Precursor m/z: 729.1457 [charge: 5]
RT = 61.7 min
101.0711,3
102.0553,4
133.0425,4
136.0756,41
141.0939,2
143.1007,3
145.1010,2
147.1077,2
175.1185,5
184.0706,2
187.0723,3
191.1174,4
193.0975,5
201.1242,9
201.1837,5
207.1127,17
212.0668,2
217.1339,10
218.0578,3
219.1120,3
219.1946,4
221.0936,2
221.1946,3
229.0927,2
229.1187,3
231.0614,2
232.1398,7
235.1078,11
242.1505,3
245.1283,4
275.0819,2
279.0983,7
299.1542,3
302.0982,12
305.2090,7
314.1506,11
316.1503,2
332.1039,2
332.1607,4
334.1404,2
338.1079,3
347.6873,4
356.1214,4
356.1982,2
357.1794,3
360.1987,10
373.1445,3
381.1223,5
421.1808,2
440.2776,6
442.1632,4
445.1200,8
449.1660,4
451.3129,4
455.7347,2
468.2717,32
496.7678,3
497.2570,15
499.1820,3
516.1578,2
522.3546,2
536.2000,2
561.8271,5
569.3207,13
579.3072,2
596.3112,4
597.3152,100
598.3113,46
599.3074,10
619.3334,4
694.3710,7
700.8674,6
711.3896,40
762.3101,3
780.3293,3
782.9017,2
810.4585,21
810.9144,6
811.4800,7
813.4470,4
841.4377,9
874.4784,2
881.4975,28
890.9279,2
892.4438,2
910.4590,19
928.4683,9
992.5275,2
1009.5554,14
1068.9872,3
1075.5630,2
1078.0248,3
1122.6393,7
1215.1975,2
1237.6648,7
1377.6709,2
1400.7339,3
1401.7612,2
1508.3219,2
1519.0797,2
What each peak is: y1 (175.1185), y2 (232.1398), y3 (360.1987), y4 (497.2570), y5 (598.3113), y6 (711.3896), y6^2+ (356.1982), y7 (810.4585), y8 (881.4975), y9 (1009.5554), y10 (1122.6393), y10^2+ (561.8271), y11 (1237.6648), y11^2+ (619.3334), y12 (1400.7339), y12^2+ (700.8674), y14^2+ (810.9144), y15^2+ (890.9279), b1 (468.2717), b2 (597.3152), b3 (694.3710), b4 (841.4377), b5 (928.4683), y6-NH3^2+ (347.6873), y9-NH3 (992.5275), y9-NH3^2+ (496.7678), b2-H2O (579.3072), b5-H2O (910.4590), a1 (440.2776), a2 (569.3207), a4 (813.4470), internal AD (187.0723), internal FA-CO (191.1174), internal GY-CO (193.0975), internal DI-CO (201.1242), internal FS-CO (207.1127), internal PF-CO (217.1339), internal C(cam)G (218.0578), internal FA (219.1120), internal GY (221.0936), internal NN (229.0927), internal DI (229.1187), internal DD (231.0614), internal FS (235.1078), internal LQ (242.1505), internal PF (245.1283), internal NC(cam) (275.0819), internal YD (279.0983), internal ADD (302.0982), internal PFS-H2O (314.1506), internal NC(cam)G (332.1039), internal PFS (332.1607), internal FAD (334.1404), internal DLQ (357.1794), internal GSNN (373.1445), internal C(cam)GY (381.1223), internal YYD (442.1632), internal FADD (449.1660), internal GYYD (499.1820), Imm-Q (101.0711), Imm-E (102.0553), Imm-C(cam) (133.0425), Imm-Y (136.0756), tag ion (305.2090), y5 isotope (599.3074)
Sequences that fit:
1. (itraq8)-YEPFSFADDIGSNNC(cam)GYYDLQAVLTHQGR	confident, 99%
Mods: an iTRAQ 8-plex tag on the N-terminus and carbamidomethylation on C15; Chemical formula: C154[13C]7H233N42[15N]O52S; Precursor mass error: +2.3 ppm; Matched intensity: 86%

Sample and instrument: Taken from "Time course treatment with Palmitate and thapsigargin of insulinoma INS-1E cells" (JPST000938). Taxon: Rattus rattus. Sample details: material: INS-1E insulinoma cells; strain: INS-1E. The peptides come from proteins digested with trypsin. Which instrument and fragmentation? LTQ Orbitrap Velos and HCD.